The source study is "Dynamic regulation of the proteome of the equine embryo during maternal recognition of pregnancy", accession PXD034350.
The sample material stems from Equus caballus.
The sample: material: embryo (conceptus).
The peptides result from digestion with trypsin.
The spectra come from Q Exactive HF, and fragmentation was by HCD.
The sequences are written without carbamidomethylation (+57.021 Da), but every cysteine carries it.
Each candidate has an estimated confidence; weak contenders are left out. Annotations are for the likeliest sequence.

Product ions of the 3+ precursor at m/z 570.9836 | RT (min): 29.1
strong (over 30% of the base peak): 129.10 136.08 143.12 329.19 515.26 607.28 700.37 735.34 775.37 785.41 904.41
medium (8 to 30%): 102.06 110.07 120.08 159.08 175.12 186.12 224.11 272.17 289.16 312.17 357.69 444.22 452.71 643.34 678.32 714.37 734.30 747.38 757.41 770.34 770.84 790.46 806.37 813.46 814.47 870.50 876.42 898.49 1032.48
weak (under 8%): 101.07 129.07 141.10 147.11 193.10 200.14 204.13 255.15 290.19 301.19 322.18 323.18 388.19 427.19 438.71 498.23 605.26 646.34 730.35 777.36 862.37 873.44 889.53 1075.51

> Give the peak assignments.
y(1)+ +R at 175.12; y(2)+ +N at 289.16; y(4)+ +PE at 515.26; y(6)+ +GK at 700.37; y(7)+ +L at 813.46; b(6)+ at 643.34; b(7)+ +A at 714.37; b(7)++ at 357.69; b(8)+ +A at 785.41; b(9)+ +I at 898.49; y(4)-NH3+ at 498.23; a(8)+ at 757.41; a(9)+ at 870.50; E immonium at 102.06

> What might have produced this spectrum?
- RLCAAAAAILGKPENR 0.99

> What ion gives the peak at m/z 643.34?
The peak at m/z 643.34 belongs to b(6)+, i.e. the first 6 residues (RLCAAA), charge 1+.

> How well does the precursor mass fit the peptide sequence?
Referenced to the computed m/z of 570.9859, the error is -4.0 ppm.

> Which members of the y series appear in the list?
y1, y2, y4, y6 and y7.

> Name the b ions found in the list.
b6, b7, b8 and b9.